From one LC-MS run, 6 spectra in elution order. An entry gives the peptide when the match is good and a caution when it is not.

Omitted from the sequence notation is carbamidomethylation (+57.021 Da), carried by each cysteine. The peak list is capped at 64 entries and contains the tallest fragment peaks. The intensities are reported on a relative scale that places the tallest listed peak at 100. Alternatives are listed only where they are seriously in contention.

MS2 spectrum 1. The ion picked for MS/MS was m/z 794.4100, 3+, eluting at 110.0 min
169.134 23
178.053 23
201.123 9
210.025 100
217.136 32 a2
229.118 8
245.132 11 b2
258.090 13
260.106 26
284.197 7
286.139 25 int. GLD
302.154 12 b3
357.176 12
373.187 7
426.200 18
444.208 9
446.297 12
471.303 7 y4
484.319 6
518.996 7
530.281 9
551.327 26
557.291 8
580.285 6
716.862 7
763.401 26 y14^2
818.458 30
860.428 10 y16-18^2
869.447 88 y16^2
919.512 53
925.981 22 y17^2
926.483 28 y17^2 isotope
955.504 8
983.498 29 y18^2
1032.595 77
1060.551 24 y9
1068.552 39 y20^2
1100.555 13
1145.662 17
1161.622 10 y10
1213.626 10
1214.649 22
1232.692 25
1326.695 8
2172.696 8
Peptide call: IMGLDLPDGGHLTHGFFTPARK as its M+1 isotope
Confidence: fairly high, 90%
Lower-ranked matches: none close
Formula: C108H166N30O29S
Matched intensity: 37%
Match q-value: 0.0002
Measured neutral mass: 2380.208 Da (M+1 peak)

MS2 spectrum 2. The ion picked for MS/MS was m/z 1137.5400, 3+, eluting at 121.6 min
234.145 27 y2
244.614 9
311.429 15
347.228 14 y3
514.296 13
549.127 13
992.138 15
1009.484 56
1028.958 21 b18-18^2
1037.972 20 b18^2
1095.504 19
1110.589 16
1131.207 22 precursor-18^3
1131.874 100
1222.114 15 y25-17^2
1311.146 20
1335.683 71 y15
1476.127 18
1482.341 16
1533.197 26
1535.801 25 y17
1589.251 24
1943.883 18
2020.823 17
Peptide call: KEAEGCDCLQGFQLTHSLGGGTGSGMGTLLISK as its M+1 isotope
Confidence: low, 40%
Lower-ranked matches: KEAEGCDCLQ[Deamidated]GFQLTHSLGGGTGSGMGTLLISK, very low, 10%; KEAEGCDCLQGFQ[Deamidated]LTHSLGGGTGSGMGTLLISK, very low, 10%
Measured neutral mass: 3409.598 Da (M+1 peak)

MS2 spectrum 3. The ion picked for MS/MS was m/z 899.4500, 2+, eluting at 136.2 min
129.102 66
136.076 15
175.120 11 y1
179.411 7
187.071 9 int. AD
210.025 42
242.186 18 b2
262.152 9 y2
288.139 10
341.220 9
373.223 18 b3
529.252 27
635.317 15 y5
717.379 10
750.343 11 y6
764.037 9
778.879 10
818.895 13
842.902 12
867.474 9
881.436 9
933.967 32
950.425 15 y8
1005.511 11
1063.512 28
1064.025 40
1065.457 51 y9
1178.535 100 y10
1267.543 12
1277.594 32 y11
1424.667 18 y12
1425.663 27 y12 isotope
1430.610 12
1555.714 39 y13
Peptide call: IKMFVLDEADEMLSR as its M+1 isotope
Confidence: high, 99%
Lower-ranked matches: none close
Formula: C78H129N19O25S2
Matched intensity: 49%
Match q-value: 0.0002
Measured neutral mass: 1796.885 Da (M+1 peak)

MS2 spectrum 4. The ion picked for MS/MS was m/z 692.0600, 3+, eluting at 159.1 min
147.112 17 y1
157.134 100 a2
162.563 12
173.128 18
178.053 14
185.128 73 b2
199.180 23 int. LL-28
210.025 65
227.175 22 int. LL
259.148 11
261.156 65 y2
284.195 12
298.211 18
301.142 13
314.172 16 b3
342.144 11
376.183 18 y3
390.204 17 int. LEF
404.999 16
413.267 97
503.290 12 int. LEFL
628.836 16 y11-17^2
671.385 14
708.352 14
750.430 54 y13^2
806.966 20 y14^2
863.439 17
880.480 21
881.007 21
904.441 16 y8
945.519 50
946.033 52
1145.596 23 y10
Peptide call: ALEFLLIQLKENLTADNK as its M+1 isotope
Confidence: high, 98%
Lower-ranked matches: none close
Formula: C94H157N23O29
Matched intensity: 51%
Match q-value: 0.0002
Measured neutral mass: 2073.158 Da (M+1 peak)

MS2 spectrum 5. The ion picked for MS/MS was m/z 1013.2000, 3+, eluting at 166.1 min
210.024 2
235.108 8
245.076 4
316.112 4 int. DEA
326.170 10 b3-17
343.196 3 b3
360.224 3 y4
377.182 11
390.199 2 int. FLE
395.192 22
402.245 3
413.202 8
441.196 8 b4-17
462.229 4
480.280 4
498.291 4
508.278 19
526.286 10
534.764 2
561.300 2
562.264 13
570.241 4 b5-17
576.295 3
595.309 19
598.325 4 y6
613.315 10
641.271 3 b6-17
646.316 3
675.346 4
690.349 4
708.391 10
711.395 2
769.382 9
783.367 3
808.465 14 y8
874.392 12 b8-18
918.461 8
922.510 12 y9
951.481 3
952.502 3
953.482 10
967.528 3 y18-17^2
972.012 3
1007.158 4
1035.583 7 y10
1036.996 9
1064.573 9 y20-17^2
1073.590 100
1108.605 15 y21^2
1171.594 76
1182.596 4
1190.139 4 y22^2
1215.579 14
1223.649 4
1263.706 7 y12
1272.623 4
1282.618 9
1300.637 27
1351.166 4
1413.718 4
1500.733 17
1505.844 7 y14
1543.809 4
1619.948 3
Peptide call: QTLDEAYAPPANFLEIEVINPITHGVGK as its M+1 isotope
Confidence: fairly high, 85%
Lower-ranked matches: none close
Formula: C138H214N34O43
Matched intensity: 21%
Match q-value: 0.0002
Measured neutral mass: 3036.578 Da (M+1 peak)

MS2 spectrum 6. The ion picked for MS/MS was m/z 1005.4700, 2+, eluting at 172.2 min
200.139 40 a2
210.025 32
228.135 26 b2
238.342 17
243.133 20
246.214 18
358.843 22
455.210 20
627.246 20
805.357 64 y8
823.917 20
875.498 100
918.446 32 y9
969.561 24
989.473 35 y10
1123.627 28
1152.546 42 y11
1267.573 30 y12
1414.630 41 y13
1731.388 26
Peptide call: NLFGYFDYALDCGAGIGR as its M+1 isotope
Confidence: fairly high, 90%
Lower-ranked matches: none close
Formula: C91H129N23O27S
Matched intensity: 47%
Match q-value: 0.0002
Measured neutral mass: 2008.925 Da (M+1 peak)

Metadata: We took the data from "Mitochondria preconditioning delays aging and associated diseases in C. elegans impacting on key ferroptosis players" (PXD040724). The sample was prepared from Caenorhabditis elegans. About 4000 worms per sample lysed with a TissueLyser II, in-solution tryptic digestion, micro-SPE clean-up, LC-MS/MS on a Q Exactive. The digesting enzyme was trypsin. MS/MS acquired on Q Exactive.